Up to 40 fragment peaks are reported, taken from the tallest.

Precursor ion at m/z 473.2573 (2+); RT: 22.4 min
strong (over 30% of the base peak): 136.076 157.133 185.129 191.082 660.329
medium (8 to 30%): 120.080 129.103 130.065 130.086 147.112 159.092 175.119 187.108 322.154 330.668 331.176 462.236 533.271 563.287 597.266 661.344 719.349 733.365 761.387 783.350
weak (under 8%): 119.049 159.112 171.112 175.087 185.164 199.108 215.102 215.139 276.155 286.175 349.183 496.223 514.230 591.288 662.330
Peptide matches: {"ALTPTWEK": "near certain, 99%"}
Formula: C44H68N10O13 | Monoisotopic mass: 944.4967 Da | Mass error: +3.5 ppm | Share of listed intensity explained: 49% | Bonds covered: 6 of 7 | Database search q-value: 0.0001 | Taxon: Arabidopsis thaliana | Residues the ladder does not order: A1-L2
Labelled peaks: {"y1-H2O": 129.10, "y1-NH3": 130.09, "y1": 147.11, "a2": 157.13, "Imm-W": 159.09, "int(TP-CO)": 171.11, "b2": 185.13, "int(TP)": 199.11, "int(LT)": 215.14, "y2": 276.16, "b3": 286.18, "y5-NH3++": 322.15, "y5++": 330.67, "y3": 462.24, "int(PTWE)": 514.23, "y4": 563.29, "y5": 660.33, "y6": 761.39}

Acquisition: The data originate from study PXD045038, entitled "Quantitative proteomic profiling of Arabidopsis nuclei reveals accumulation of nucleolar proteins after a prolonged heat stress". Sample organism: Arabidopsis thaliana. The sample: strain: Col-0; material: seedling nuclei; time: 15-day-old seedlings; medium: MS medium with 1% sucrose; extract: nuclear protein extract. Digestion protease: trypsin. The spectra were recorded on Q Exactive Plus.